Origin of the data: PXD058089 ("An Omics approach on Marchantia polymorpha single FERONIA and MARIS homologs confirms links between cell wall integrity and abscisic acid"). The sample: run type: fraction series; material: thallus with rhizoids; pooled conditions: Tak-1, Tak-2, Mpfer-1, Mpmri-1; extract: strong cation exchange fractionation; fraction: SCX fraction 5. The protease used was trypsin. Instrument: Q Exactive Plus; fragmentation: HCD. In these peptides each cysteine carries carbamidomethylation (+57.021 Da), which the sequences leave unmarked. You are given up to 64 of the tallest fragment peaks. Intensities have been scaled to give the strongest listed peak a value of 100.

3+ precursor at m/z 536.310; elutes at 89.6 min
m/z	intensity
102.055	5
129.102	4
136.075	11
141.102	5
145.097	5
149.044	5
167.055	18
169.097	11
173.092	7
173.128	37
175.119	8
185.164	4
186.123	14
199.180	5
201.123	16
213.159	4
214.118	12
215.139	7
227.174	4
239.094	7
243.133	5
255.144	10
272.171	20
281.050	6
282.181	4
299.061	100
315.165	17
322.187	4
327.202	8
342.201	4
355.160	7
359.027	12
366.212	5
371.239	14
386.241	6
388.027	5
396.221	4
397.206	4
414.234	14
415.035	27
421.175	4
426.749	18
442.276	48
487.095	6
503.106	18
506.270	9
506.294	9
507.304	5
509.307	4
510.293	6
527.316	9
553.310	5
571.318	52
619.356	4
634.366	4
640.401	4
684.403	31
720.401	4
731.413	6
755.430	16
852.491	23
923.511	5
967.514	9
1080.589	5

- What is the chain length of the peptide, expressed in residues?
  Number of residues: 15.

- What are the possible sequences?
  SLNVLLDPALEAVPR (99%)

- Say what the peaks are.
  102.055 [immonium E]; 141.102 [internal PA-CO]; 169.097 [internal PA]; 173.128 [a2]; 175.119 [y1]; 185.164 [internal VL-CO]; 186.123 [y3^2+]; 199.180 [internal LL-CO]; 201.123 [b2]; 213.159 [internal VL]; 214.118 [internal NV]; 215.139 [internal LE-CO]; 227.174 [internal LL]; 243.133 [internal LE]; 255.144 [y2-NH3]; 272.171 [y2]; 282.181 [internal PAL]; 315.165 [b3]; 327.202 [internal LNV]; 342.201 [internal LLD]; 371.239 [y3]; 386.241 [a4]; 396.221 [b4-H2O]; 397.206 [b4-NH3]; 414.234 [b4]; 426.749 [y8^2+]; 442.276 [y4]; 509.307 [b5-H2O]; 510.293 [b5-NH3]; 527.316 [b5]; 553.310 [y5-H2O]; 571.318 [y5]; 640.401 [b6]; 684.403 [y6]; 755.430 [b7]; 923.511 [b9]; 967.514 [y9]